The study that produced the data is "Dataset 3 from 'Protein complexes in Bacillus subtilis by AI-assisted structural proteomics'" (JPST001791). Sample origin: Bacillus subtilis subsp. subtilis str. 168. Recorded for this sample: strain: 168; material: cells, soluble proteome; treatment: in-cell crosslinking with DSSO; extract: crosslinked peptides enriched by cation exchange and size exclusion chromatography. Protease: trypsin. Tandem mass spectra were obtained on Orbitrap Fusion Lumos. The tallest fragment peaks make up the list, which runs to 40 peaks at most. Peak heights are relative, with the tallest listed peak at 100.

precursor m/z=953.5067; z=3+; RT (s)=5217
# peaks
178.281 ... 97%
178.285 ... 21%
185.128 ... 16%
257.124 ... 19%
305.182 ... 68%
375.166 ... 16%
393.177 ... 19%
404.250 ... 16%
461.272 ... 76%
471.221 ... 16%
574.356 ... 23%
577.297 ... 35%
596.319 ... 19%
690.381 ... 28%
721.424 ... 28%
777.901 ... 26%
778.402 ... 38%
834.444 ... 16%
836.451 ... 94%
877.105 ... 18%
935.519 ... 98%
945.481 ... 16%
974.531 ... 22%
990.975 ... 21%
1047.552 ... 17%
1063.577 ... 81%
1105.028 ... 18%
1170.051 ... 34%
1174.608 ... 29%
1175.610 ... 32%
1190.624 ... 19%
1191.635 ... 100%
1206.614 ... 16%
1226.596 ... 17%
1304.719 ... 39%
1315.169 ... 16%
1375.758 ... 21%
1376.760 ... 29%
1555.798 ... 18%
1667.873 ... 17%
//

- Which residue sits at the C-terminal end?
  Lysine [K].

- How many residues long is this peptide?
  Residue count: 27.

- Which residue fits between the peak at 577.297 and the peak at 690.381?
  That is a gap of 113.084, so it matches leucine or isoleucine (L/I) (residue mass 113.084).

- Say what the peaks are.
  185.128 = b2; 257.124 = internal QQ; 305.182 = y3; 393.177 = internal ASYA; 404.250 = y4; 461.272 = y5; 471.221 = internal QQVD; 574.356 = y6; 577.297 = b6; 596.319 = y11^2+; 690.381 = b7; 721.424 = y7; 836.451 = y8; 935.519 = y9; 974.531 = b10; 1063.577 = y10; 1174.608 = y11-NH3; 1175.610 = y11-NH3 isotope; 1190.624 = b12-H2O; 1191.635 = y11; 1304.719 = y12; 1375.758 = y13; 1376.760 = y13 isotope; 1667.873 = b16

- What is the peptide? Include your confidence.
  {"IASYAAINGLSFFQAIQQVDFIGVSAK": "99%"}

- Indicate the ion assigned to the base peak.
  That's y11 at m/z 1191.635, in other words the last 11 residues (QQVDFIGVSAK), charge 1+.